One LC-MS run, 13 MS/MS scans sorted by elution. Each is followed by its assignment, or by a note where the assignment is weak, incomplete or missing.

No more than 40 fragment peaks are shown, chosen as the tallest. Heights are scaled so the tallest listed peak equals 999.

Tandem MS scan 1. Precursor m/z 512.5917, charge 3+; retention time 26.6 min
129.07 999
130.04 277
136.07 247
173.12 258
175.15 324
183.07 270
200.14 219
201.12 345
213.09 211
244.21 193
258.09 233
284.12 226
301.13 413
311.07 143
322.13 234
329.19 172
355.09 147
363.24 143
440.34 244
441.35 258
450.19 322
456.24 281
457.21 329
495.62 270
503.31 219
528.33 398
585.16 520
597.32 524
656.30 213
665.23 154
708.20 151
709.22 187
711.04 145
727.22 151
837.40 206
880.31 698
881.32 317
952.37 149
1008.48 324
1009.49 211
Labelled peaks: {"y1 +R": 175.15, "y2 +F": 322.13, "y3 +Q": 450.19, "y4 +F": 597.32, "y5 +E[-18.0106]": 708.20, "y7 +AT": 880.31, "y9 +GA": 1008.48, "b2 +KA": 200.14, "b3 +E": 329.19, "b5 +AG": 457.21, "b6 +A": 528.33, "b7 +G": 585.16, "b8 +A": 656.30, "b9 +A": 727.22, "b2-NH3": 183.07, "b3-H2O": 311.07, "b7-H2O++": 284.12, "a3": 301.13, "y7 iso1": 881.32, "y9 iso1": 1009.49}
Top candidate: KAEAGAGAATE[-18.0106]FQFR
Conf.: tentative
Could also be: KAEAGAGAAT[-18.0106]EFQFR (doubtful)
Localization is not certain.

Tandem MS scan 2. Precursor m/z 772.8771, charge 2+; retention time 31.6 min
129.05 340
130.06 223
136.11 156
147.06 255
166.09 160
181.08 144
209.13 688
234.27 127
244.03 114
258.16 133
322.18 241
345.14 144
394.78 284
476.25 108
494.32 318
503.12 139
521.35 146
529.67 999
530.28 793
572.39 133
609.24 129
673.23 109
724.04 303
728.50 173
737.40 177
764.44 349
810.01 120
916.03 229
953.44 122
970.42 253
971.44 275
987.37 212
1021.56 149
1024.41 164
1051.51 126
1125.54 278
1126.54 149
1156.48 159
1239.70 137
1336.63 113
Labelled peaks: {"y1 +K": 147.06, "y6": 728.50, "y9 +GVS[+79.9663]": 1051.51, "y12 +LTA": 1336.63, "y13++ +H": 737.40, "b2 +AH": 209.13, "b3 +L": 322.18, "b5 +TA": 494.32, "b11": 1156.48, "y1-H2O": 129.05, "y2-H2O": 258.16, "y9-H3PO4": 953.44, "y11-H3PO4": 1125.54, "b5-H2O": 476.25, "b11-H3PO4++": 529.67, "a2": 181.08, "b10-H2O or y10-H3PO4": 1024.41, "precursor-H3PO4++": 724.04, "y11-H3PO4 iso1": 1126.54}
Top candidate: AHLTAGVS[+79.9663]PQNLEK
Conf.: fairly confident
Could also be: none close

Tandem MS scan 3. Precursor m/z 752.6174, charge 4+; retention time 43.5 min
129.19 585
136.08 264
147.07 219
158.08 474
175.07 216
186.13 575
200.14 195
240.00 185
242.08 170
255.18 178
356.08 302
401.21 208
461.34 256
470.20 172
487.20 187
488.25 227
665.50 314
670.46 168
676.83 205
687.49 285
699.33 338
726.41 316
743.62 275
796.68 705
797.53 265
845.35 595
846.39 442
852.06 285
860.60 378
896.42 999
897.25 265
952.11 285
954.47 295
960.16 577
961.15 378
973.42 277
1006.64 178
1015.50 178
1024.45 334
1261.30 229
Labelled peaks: {"y1 +K": 147.07, "y3 +WK": 461.34, "y7": 845.35, "y8 +K": 973.42, "y12++": 687.49, "y14++ +SM": 796.68, "y16++ +AQ[+0.9840]": 896.42, "y18++ +QQ": 1024.45, "y19+++ +Q": 726.41, "y23++": 1261.30, "b2 +NA": 186.13, "b5 +STI": 487.20, "b27+++": 954.47, "y1-H2O": 129.19, "y15-H2O++": 852.06, "y18-H2O++": 1015.50, "b3-H2O": 255.18, "b4-H2O": 356.08, "b5-NH3": 470.20, "a2": 158.08, "b10 or y17++": 960.16}
Top candidate: NASTINSGSQQQAQ[+0.9840]SMSSIIKPGDDWKK
Conf.: doubtful
Could also be: NASTINSGSQ[+0.9840]QQAQSMSSIIKPGDDWKK (doubtful); NASTIN[+0.9840]SGSQQQAQSMSSIIKPGDDWKK (doubtful); NASTINSGSQQ[+0.9840]QAQSMSSIIKPGDDWKK (doubtful)
Localization is not certain.

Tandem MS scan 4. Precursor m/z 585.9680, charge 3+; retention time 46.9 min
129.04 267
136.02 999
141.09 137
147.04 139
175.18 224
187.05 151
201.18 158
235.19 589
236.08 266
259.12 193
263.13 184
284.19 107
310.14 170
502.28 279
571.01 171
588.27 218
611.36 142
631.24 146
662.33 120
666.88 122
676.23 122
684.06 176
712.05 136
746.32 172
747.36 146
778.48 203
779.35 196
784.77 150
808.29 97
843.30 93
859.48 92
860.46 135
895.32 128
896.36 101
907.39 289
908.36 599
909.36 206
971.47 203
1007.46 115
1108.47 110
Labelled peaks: {"y1 +K": 147.04, "y2 +Y": 310.14, "y7": 808.29, "y8 +Y": 971.47, "y9 +H": 1108.47, "y10++ +I": 611.36, "y13++ +FSI": 784.77, "b2 +AD": 187.05, "y1-H2O": 129.04, "y5-H2O": 662.33, "imm(Y)": 136.02}
Top candidate: ADFSIIHYAGRVDYK at M+1
Conf.: confident
Could also be: none close

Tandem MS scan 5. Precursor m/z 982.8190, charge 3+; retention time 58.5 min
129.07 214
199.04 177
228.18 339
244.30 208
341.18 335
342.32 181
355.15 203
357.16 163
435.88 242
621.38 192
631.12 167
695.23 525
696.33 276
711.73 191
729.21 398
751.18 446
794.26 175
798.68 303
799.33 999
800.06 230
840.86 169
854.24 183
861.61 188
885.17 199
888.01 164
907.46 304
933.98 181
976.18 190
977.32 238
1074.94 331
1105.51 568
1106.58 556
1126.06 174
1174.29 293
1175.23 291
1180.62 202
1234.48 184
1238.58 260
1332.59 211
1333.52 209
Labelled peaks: {"y2 +PK": 244.30, "y3 +P": 341.18, "y6 +PQE": 695.23, "y8 +VL": 907.46, "y10 +PT": 1105.51, "y11 +E": 1234.48, "y15++": 799.33, "b2 +VQ": 228.18, "b3 +E": 357.16, "y1-H2O": 129.07, "b11-H2O": 1332.59, "y16-NH3++ or y16-H2O++": 840.86, "b21-H3PO4++ or y21-H3PO4++": 1126.06, "y6 iso1": 696.33}
Top candidate: VQEELEEKS[+79.9663]PTPPPAEPTVLPQEPPK
Conf.: tentative
Could also be: VQEELEEKSPT[+79.9663]PPPAEPTVLPQEPPK (doubtful)
Localization is not certain.

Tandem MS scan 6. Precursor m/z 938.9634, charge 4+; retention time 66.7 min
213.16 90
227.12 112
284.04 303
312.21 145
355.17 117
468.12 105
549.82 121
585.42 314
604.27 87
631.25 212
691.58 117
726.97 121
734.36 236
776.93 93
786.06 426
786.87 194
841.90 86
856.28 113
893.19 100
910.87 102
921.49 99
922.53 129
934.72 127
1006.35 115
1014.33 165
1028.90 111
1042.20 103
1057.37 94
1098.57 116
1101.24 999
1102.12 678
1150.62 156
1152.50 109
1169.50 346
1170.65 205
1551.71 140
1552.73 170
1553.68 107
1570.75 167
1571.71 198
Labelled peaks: {"y5": 604.27, "y14": 1570.75, "y14++": 786.06, "y20++": 1101.24, "y20+++": 734.36, "y21++ +V": 1150.62, "y29+++": 1042.20, "b8": 856.28, "b10 +QN": 1098.57, "b10++": 549.82, "b11 +A": 1169.50, "b11++": 585.42, "b13++ +PD": 691.58, "b14++ +A": 726.97, "b15 +V": 1551.71, "y14-H2O": 1552.73, "b11-NH3": 1152.50, "b11 iso1": 1170.65, "y14-H2O iso1": 1553.68, "y14 iso1": 1571.71}
Top candidate: LAEASREVQNAPDAVPEGSMEPPALDTSWVEATRK at M+1
Conf.: fairly confident
Could also be: none close

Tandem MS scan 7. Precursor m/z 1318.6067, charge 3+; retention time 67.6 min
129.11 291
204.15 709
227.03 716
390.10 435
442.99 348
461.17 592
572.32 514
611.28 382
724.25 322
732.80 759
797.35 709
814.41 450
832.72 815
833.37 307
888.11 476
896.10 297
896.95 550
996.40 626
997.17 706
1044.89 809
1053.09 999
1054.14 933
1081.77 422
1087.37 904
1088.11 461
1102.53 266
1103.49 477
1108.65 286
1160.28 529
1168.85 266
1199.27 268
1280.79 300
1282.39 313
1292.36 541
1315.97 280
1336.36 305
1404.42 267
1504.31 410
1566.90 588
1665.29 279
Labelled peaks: {"y2 +GK": 204.15, "y4 +GE": 390.10, "y5 +A": 461.17, "y11++": 611.28, "y12 +D": 1336.36, "y13++ +Q": 732.80, "y14++ +E": 797.35, "y16++ +QA": 896.95, "b2 +LL": 227.03, "b13++": 724.25, "b19++": 1081.77, "y1-H2O": 129.11}
Top candidate: LLISMCQGNRDESQNVNMQQAEQDAQRLYQ[+0.9840]AGEGK
Conf.: tentative
Could also be: LLISMCQGNRDESQNVNMQQAEQDAQ[+0.9840]RLYQAGEGK (doubtful)
Localization is not certain.

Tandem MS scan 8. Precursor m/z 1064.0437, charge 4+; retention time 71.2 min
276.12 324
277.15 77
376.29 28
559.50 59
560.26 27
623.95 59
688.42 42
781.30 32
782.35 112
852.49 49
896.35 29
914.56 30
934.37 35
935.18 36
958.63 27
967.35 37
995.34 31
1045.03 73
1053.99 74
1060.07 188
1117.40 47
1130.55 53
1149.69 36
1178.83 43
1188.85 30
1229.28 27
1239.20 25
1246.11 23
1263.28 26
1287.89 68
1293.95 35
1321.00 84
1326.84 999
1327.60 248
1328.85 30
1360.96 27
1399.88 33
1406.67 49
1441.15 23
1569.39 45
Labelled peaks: {"y2 +TR": 276.12, "y10": 1117.40, "y10++": 559.50, "y11++ +E": 623.95, "y12++ +E": 688.42, "y14++ +GE": 781.30, "y16++ +TE": 896.35, "y21+++": 782.35, "b3 +IYV": 376.29}
Top candidate: IYVISAAEPRLPLQLEDAVRPETEGEEEGRATVNQDTR at M+1
Conf.: fairly confident
Could also be: none close

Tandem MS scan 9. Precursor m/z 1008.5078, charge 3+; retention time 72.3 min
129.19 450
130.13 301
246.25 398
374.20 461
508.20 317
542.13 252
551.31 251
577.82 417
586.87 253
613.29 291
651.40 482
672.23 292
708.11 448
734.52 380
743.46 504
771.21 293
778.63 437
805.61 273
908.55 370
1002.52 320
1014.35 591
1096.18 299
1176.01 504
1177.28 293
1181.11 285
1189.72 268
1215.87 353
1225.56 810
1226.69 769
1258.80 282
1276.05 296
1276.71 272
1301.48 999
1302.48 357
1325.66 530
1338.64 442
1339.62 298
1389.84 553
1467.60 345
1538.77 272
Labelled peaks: {"y10": 1225.56, "y10++": 613.29, "y11 +I": 1338.64, "y12++ +F": 743.46, "y13++ +A": 778.63, "y22++": 1276.05, "b13": 1467.60, "b13++": 734.52, "b14 +A": 1538.77, "b22++": 1215.87, "y1-H2O or b2++": 129.19, "precursor-H2O+++": 1002.52, "y10 iso1": 1226.69}
Top candidate: QQICTCHKPTAKKAFITAEFPSDLW[+31.9898]K
Conf.: doubtful
Could also be: none close

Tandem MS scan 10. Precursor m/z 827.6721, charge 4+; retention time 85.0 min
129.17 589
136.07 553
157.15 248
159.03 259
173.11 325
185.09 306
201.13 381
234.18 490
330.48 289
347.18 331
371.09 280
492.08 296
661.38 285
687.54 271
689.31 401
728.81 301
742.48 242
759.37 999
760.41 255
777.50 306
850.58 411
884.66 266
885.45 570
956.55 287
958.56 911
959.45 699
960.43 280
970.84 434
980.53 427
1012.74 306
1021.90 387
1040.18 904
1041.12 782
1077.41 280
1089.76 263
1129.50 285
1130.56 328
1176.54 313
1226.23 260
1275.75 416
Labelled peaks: {"y2 +SK": 234.18, "y3 +L": 347.18, "y6 +GWV": 689.31, "y16++": 884.66, "y17++ +F": 958.56, "y18++ +Y": 1040.18, "y19++ +V": 1089.76, "y22++ +TGD": 1226.23, "b2 +VT": 201.13, "b6++": 330.48, "b7 +V": 759.37, "b11": 1129.50, "a2": 173.11, "b13-H2O++ or y18-H2O+++": 687.54, "imm(Y)": 136.07, "imm(W)": 159.03, "b7 iso1": 760.41}
Top candidate: VTYKAPVPTGDVYFSESFDKGTLDGWVLSK at M+1
Conf.: fairly confident
Could also be: none close

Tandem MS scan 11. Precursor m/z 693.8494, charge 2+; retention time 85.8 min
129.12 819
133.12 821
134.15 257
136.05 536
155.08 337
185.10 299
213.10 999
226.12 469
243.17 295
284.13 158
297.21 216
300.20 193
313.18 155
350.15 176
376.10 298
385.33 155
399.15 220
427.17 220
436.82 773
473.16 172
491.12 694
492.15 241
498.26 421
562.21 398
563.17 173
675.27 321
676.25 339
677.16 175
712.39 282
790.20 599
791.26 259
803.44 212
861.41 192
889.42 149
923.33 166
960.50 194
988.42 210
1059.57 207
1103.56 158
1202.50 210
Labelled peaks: no assignments
Top candidate: no confident match

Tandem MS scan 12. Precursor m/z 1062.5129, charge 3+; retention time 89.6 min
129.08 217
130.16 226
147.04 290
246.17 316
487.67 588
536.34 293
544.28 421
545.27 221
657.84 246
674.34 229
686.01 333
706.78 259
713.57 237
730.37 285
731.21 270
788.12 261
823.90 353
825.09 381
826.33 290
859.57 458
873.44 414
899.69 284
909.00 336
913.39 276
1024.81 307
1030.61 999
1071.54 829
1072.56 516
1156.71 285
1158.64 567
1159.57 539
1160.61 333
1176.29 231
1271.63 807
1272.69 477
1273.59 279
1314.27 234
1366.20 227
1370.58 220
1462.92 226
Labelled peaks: {"y1 +K": 147.04, "y2 +V": 246.17, "y6": 674.34, "y8++ +HY": 487.67, "y9 +P": 1071.54, "y9++": 536.34, "y10 +S": 1158.64, "y11 +I": 1271.63, "y12 +V": 1370.58, "y12++": 686.01, "b14++": 706.78, "y1-H2O": 129.08, "b14-H3PO4++": 657.84, "b17-H3PO4++": 823.90, "b18-H3PO4++": 859.57, "y9 iso1": 1072.56, "y11 iso1": 1272.69}
Top candidate: S[+79.9663]GEGMGIRLDSASAFQGAVISPHYDSLLVK
Conf.: tentative
Could also be: SGEGMGIRLDS[+79.9663]ASAFQGAVISPHYDSLLVK (doubtful); SGEGMGIRLDSAS[+79.9663]AFQGAVISPHYDSLLVK (doubtful)
Localization is not certain.

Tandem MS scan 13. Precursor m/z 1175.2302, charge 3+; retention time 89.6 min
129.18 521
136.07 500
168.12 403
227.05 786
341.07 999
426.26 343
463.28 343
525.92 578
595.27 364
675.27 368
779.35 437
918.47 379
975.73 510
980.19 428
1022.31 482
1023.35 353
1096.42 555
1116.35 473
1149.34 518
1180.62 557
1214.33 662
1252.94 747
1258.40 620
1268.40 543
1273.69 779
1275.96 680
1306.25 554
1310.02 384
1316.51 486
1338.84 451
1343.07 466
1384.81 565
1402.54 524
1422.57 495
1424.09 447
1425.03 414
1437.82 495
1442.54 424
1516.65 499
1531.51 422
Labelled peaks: {"y4": 463.28, "y6 +IV": 675.27, "y9 +AEF": 1022.31, "y11 +SA": 1180.62, "y13 +TG": 1338.84, "y20++": 975.73, "y25++": 1214.33, "y30++": 1442.54, "b12": 1096.42, "b16": 1516.65, "a2 or y1-H2O": 129.18, "imm(Y)": 136.07, "y9 iso1": 1023.35}
Top candidate: VGEPGQAGDPGMVSAYGPGLEGGTTGSAAEFIVNTTK at M+1
Conf.: fairly confident
Could also be: none close

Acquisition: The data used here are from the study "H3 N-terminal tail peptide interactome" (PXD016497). The sample originates from Xenopus laevis. Proteolysis: trypsin. Instrument = Orbitrap Fusion; fragmentation = HCD. Fragment m/z values are accurate only to about 0.5.